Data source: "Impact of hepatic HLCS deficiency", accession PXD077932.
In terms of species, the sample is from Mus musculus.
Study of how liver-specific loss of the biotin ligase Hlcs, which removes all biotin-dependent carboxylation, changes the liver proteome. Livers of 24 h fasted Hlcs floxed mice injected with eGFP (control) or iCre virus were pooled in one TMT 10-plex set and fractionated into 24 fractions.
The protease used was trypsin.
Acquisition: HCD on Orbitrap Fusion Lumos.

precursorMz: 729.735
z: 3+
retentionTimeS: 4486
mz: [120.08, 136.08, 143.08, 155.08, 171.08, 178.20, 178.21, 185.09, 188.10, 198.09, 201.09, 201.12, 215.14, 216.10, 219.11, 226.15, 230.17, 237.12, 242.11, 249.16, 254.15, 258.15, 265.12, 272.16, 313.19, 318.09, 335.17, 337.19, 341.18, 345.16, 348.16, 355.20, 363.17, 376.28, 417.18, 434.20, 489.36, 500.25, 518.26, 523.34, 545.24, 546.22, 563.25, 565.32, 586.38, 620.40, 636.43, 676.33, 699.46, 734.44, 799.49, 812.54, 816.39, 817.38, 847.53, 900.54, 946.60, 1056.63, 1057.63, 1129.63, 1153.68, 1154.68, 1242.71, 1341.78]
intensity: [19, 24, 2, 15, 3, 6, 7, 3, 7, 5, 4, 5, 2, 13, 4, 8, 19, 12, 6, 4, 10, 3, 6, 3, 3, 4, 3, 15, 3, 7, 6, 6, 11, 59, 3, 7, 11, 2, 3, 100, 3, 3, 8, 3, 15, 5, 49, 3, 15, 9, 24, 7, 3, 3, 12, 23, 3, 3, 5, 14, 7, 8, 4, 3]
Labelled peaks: 120.08 [imm F], 136.08 [imm Y], 155.08 [PG internal], 185.09 [SP internal], 188.10 [a_2], 198.09 [b_2-H2O], 201.09 [AE internal], 201.12 [LS internal], 215.14 [IT internal], 216.10 [b_2], 219.11 [FA internal], 230.17 [tag ion], 237.12 [TY-CO internal], 242.11 [SPG internal], 254.15 [PGV internal], 258.15 [GLS internal], 265.12 [TY internal], 272.16 [ITG internal], 335.17 [a_3], 341.18 [SPGV internal], 345.16 [b_3-H2O], 348.16 [FAE internal], 355.20 [GLSP internal], 363.17 [b_3], 376.28 [y_1], 417.18 [b_4-NH3], 434.20 [b_4], 518.26 [PGVTY internal], 523.34 [y_2], 545.24 [b_5-H2O], 546.22 [b_5-NH3], 563.25 [b_5], 636.43 [y_3], 676.33 [b_6], 799.49 [y_4], 816.39 [b_8-H2O], 817.38 [b_8-NH3], 900.54 [y_5], 1056.63 [y_7], 1153.68 [y_8], 1154.68 [y_8 isotope]
Top hit: NTFAEITGLSPGVTYLFK(+229.16)
Probability correct: 99%
Modified residues: a TMT 6/10/11-plex tag on K18; Share of listed intensity explained: 76%; Cleavages seen: 12 of 17; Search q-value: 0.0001; Observed mass: 2186.183 Da